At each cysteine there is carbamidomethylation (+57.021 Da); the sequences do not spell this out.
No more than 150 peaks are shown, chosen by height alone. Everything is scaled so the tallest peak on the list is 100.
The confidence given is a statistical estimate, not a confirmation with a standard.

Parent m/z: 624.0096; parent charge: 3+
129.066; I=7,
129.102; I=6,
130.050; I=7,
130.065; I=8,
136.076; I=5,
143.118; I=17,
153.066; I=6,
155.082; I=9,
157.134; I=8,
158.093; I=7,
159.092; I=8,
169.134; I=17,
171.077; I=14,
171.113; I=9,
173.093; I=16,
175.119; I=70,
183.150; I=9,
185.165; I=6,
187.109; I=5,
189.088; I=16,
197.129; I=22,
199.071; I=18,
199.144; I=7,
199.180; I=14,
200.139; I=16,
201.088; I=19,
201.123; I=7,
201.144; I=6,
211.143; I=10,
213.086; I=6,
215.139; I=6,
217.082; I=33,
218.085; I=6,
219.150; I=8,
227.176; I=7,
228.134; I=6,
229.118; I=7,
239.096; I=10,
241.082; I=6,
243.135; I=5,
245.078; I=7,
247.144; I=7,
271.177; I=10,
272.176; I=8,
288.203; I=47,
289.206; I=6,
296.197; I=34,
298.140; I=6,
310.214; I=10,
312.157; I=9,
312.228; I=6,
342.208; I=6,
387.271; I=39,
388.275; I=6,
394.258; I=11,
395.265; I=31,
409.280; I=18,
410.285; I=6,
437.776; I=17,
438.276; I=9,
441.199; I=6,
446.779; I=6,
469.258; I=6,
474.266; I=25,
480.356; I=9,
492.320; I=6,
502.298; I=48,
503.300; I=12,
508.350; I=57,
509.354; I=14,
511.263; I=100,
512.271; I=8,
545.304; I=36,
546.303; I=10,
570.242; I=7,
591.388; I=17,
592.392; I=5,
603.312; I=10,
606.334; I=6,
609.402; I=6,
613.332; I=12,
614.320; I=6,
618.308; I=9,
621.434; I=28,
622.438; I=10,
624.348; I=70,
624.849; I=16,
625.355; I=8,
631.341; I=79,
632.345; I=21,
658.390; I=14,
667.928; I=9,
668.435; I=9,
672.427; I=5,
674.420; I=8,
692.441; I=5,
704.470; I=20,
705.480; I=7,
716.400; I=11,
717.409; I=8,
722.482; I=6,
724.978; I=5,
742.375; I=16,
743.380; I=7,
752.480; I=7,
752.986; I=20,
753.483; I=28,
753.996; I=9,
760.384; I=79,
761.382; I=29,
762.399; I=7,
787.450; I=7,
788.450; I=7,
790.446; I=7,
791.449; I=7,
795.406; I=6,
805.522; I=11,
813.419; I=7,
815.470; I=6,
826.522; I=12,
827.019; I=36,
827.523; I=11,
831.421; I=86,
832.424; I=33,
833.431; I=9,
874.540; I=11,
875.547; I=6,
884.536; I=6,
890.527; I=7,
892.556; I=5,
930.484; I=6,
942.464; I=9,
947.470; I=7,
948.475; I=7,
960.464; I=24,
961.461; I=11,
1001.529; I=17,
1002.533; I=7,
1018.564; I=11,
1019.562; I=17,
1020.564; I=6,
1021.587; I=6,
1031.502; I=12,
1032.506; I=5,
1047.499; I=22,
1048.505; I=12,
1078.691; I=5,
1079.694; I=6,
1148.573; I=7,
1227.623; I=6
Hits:
1. IPVVVLTTSEAEEDVLR, secure
Modifications: none
Calculated monoisotopic mass: 1869.0095 Da
Mass error: -1.4 ppm
Cleavages seen: 15 of 16
Protein match: Transcriptional regulatory protein (FRAAL0653, Q0RSX7)
Organism: Frankia alni
Order taken from the database: I1-P2
Assignments: 175.12 y1, 288.20 y2, 387.27 y3, 502.30 y4, 631.34 y5, 760.38 y6, 831.42 y7, 960.46 y8, 1047.50 y9, 211.14 b2, 310.21 b3, 409.28 b4, 508.35 b5, 621.43 b6, 722.48 b7, 158.09 y1-NH3, 271.18 y2-NH3, 613.33 y5-H2O, 614.32 y5-NH3, 742.38 y6-H2O, 704.47 b7-H2O, 805.52 b8-H2O, 892.56 b9-H2O, 1021.59 b10-H2O, 183.15 a2, 480.36 a5, 169.13 int PV-CO, 171.08 int TS-H2O, 173.09 int EA-CO, 189.09 int TS, 197.13 int PV, 199.07 int SE-H2O, 199.14 int VV, 201.09 int EA, 215.14 int LT, 217.08 int SE, 245.08 int ED, 296.20 int PVV, 312.23 int VVL, 395.27 int PVVV, 609.40 int PVVVLT, 218.09 int SE 13C, 289.21 y2 13C, 388.28 y3 13C, 410.29 b4 13C, 503.30 y4 13C, 509.35 b5 13C, 622.44 b6 13C, 632.35 y5 13C, 743.38 y6-H2O 13C, 761.38 y6 13C, 832.42 y7 13C, 833.43 y7 13C2, 961.46 y8 13C, 1048.51 y9 13C

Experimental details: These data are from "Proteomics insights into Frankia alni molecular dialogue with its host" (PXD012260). Organism(s): Frankia alni ACN14a. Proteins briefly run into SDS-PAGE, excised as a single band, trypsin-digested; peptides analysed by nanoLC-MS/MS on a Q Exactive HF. Proteins were subjected to digestion with trypsin.